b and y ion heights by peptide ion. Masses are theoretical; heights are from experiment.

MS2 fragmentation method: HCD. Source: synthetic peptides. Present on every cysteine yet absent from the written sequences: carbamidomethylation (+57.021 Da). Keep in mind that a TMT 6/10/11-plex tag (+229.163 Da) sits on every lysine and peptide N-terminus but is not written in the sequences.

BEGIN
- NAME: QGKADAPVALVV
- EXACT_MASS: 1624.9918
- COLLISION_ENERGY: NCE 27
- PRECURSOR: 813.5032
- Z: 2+
217.1547 [3.0] (y(2));
358.2288 [2.0] (b(1));
515.3083 [7.0] (b(6)++);
563.8347 [2.0] (b(7)++);
597.3970 [2.0] (y(6));
613.3689 [17.0] (b(8)++);
634.8924 [2.0] (y(11)++);
648.8875 [44.0] (b(9)++);
668.4341 [4.0] (y(7));
705.4294 [100.0] (b(10)++);
754.9637 [93.0] (b(11)++);
958.5722 [5.0] (b(5));
1029.6094 [3.0] (b(6))
END

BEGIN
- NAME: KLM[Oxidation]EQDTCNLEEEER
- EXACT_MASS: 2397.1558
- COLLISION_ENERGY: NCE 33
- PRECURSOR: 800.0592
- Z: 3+
175.1190 [73.9] (y(1));
294.2177 [18.8] (b(1)++);
304.1616 [100.0] (y(2));
350.7597 [33.3] (b(2)++);
424.2774 [20.3] (b(3)++);
433.2041 [29.0] (y(3));
488.7987 [15.9] (b(4)++);
552.8280 [24.6] (b(5)++);
562.2467 [40.6] (y(4));
587.4281 [14.5] (b(1));
610.3415 [62.3] (b(6)++);
660.8653 [21.7] (b(7)++);
691.2893 [33.3] (y(5));
700.5121 [7.2] (b(2));
740.8806 [13.0] (b(8)++);
797.9021 [40.6] (b(9)++);
804.3734 [26.1] (y(6));
854.4442 [18.8] (b(10)++);
918.4163 [26.1] (y(7));
918.9655 [23.2] (b(11)++);
976.5901 [4.3] (b(4));
983.4868 [13.0] (b(12)++);
1048.0081 [23.2] (b(13)++);
1078.4470 [29.0] (y(8));
1112.5293 [11.6] (b(14)++);
1179.4946 [71.0] (y(9));
1294.5216 [24.6] (y(10));
1422.5802 [8.7] (y(11))
END

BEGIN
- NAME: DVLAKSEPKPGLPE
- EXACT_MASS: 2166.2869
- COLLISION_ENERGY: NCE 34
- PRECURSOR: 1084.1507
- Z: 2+
245.1132 [44.0] (y(2));
345.1971 [50.0] (b(1));
444.2656 [23.0] (b(2));
512.2715 [20.0] (y(5));
557.3496 [28.0] (b(3));
601.3633 [7.0] (b(7)++);
628.3867 [17.0] (b(4));
770.4610 [6.0] (y(10)++);
805.9796 [12.0] (y(11)++);
828.5186 [96.0] (b(9)++);
905.5557 [60.0] (b(11)++);
912.0558 [20.0] (y(13)++);
962.0977 [100.0] (b(12)++);
966.5822 [32.0] (y(7));
985.6447 [19.0] (b(5));
1072.6766 [13.0] (b(6));
1095.6248 [6.0] (y(8));
1201.7192 [38.0] (b(7))
END

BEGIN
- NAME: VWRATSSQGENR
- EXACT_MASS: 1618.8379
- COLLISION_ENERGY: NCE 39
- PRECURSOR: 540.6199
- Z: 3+
175.1190 [100.0] (y(1));
289.1619 [83.8] (y(2));
329.2386 [24.3] (b(1));
336.2132 [18.9] (b(3)++);
422.2556 [5.4] (b(5)++);
465.7716 [5.4] (b(6)++);
475.2259 [29.7] (y(4));
509.2876 [13.5] (b(7)++);
515.3179 [13.5] (b(2));
553.2709 [2.7] (y(10)++);
573.3169 [24.3] (b(8)++);
601.8276 [37.8] (b(9)++);
603.2845 [16.2] (y(5));
646.3105 [13.5] (y(11)++);
666.3489 [75.7] (b(10)++);
690.3165 [24.3] (y(6));
723.3704 [45.9] (b(11)++);
777.3486 [24.3] (y(7));
878.3962 [13.5] (y(8));
949.4333 [13.5] (y(9))
END

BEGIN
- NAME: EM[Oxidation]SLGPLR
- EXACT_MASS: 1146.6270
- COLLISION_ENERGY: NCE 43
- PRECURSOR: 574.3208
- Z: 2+
175.1190 [100.0] (y(1));
288.2030 [3.0] (y(2));
359.2128 [38.0] (b(1));
385.2558 [7.0] (y(3));
442.2773 [17.0] (y(4));
506.2482 [3.0] (b(2));
555.3613 [30.0] (y(5));
593.2802 [11.0] (b(3));
642.3933 [38.0] (y(6));
706.3643 [5.0] (b(4));
763.3857 [15.0] (b(5));
860.4385 [2.0] (b(6))
END

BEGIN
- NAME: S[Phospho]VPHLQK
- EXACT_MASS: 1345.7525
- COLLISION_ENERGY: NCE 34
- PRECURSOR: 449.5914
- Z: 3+
252.6708 [5.0] (y(2)++);
309.2128 [9.0] (y(3)++);
365.6780 [53.0] (b(4)++);
376.2757 [51.0] (y(1));
377.7423 [14.0] (y(4)++);
397.1686 [9.0] (b(1));
422.2200 [5.0] (b(5)++);
426.2687 [21.0] (y(5)++);
486.2493 [3.0] (b(6)++);
496.2370 [5.0] (b(2));
504.3343 [100.0] (y(2));
593.2897 [7.0] (b(3));
617.4184 [62.0] (y(3));
730.3486 [7.0] (b(4));
754.4773 [6.0] (y(4));
851.5300 [2.0] (y(5))
END

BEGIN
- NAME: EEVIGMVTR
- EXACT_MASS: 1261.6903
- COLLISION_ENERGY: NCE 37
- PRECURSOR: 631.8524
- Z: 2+
175.1190 [72.9] (y(1));
276.1666 [10.8] (y(2));
359.2128 [29.7] (b(1));
375.2350 [5.4] (y(3));
488.2554 [54.1] (b(2));
506.2755 [5.4] (y(4));
563.2970 [18.9] (y(5));
587.3238 [59.5] (b(3));
676.3810 [21.6] (y(6));
700.4079 [29.7] (b(4));
757.4293 [100.0] (b(5));
775.4495 [32.4] (y(7));
888.4698 [67.6] (b(6));
904.4921 [37.8] (y(8));
987.5382 [21.6] (b(7))
END

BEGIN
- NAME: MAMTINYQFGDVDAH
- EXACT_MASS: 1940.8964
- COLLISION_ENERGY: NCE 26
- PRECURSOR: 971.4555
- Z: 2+
156.0768 [100.0] (y(1));
227.1139 [49.0] (y(2));
342.1408 [45.0] (y(3));
361.2107 [14.0] (b(1));
432.2478 [11.0] (b(2));
441.2092 [23.0] (y(4));
556.2361 [10.0] (y(5));
563.2883 [18.0] (b(3));
613.2576 [22.0] (y(6));
664.3360 [17.0] (b(4));
760.3260 [18.0] (y(7));
777.4200 [29.0] (b(5));
888.3846 [4.0] (y(8));
891.4630 [33.0] (b(6));
1051.4480 [7.0] (y(9));
1054.5262 [27.0] (b(7));
1165.4908 [11.0] (y(10));
1182.5848 [32.0] (b(8));
1329.6533 [14.0] (b(9));
1379.6227 [3.0] (y(12));
1386.6748 [5.0] (b(10));
1501.7017 [17.0] (b(11));
1600.7701 [9.0] (b(12));
1715.7970 [14.0] (b(13));
1786.8341 [18.0] (b(14))
END

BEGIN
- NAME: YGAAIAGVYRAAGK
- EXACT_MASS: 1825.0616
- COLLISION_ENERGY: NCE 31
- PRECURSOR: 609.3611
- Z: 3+
376.2757 [16.0] (y(1));
393.2336 [40.0] (b(1));
433.2972 [44.0] (y(2));
447.7716 [6.0] (y(6)++);
450.2550 [9.0] (b(2));
504.3343 [44.0] (y(3));
521.2921 [14.0] (b(3));
525.8165 [8.0] (y(8)++);
561.3351 [15.0] (y(9)++);
575.3714 [75.0] (y(4));
592.3292 [29.0] (b(4));
617.8771 [14.0] (y(10)++);
626.3560 [51.0] (b(10)++);
653.3956 [31.0] (y(11)++);
661.8746 [6.0] (b(11)++);
688.9142 [15.0] (y(12)++);
697.3931 [5.0] (b(12)++);
705.4133 [30.0] (b(5));
717.4249 [100.0] (y(13)++);
725.9039 [3.0] (b(13)++);
776.4504 [22.0] (b(6));
833.4719 [54.0] (b(7));
932.5403 [41.0] (b(8));
1095.6036 [6.0] (b(9));
1121.6628 [5.0] (y(9))
END